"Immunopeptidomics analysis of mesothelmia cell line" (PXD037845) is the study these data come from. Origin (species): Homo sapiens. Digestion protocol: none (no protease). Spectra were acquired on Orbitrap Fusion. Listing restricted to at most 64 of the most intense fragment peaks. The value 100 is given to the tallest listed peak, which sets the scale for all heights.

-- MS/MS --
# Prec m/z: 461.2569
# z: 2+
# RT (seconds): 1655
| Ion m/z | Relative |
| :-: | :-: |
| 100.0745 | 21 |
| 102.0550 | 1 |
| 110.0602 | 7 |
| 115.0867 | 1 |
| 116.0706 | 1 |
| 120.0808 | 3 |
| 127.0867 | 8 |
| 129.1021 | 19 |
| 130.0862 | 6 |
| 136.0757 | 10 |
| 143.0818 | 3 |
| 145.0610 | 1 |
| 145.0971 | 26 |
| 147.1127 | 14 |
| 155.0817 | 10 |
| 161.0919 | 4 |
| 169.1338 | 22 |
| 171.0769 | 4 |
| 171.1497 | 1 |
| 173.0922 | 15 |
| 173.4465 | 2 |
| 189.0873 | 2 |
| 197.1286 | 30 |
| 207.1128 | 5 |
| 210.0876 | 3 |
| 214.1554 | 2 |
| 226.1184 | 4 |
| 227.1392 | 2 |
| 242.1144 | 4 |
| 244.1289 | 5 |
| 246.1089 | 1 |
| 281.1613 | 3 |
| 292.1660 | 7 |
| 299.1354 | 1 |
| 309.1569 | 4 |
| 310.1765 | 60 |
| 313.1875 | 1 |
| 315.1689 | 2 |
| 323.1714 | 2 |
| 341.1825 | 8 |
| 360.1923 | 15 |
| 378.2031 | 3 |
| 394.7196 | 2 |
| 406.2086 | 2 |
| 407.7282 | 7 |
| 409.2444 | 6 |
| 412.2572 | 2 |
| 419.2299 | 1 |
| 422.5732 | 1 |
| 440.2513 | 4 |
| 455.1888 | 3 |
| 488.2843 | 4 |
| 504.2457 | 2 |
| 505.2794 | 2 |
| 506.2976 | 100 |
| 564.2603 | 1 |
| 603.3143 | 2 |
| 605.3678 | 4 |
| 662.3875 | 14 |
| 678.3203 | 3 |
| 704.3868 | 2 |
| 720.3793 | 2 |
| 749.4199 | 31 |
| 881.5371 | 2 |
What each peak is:
147.1127,y1 +K
310.1765,y2 +Y
409.2444,y3 +V
506.2976,y4 +P
605.3678,y5 +V
662.3875,y6 +G
749.4199,y7 +S
173.0922,b2 +AT
129.1021,y1-H2O
130.0862,y1-NH3
292.1660,y2-H2O
488.2843,y4-H2O
155.0817,b2-H2O
242.1144,b3-H2O
299.1354,b4-H2O
145.0971,a2
145.0610,SG internal
161.0919,TS-CO internal
169.1338,VP-CO internal
171.0769,TS-H2O internal
189.0873,TS internal
197.1286,VP internal
226.1184,SGV-H2O internal
244.1289,SGV internal
246.1089,TSG internal
341.1825,SGVP internal
360.1923,PVY internal
136.0757,imm(Y)
Peptide: ATSGVPVYK, almost certain
Modified residues: none
Share of listed intensity explained: 79%
Bond coverage: 7 of 8
Protein: Choline transporter-like protein 5 (SLC44A5, Q8NCS7)
Residues: 396-404
Observed mass: 920.499 Da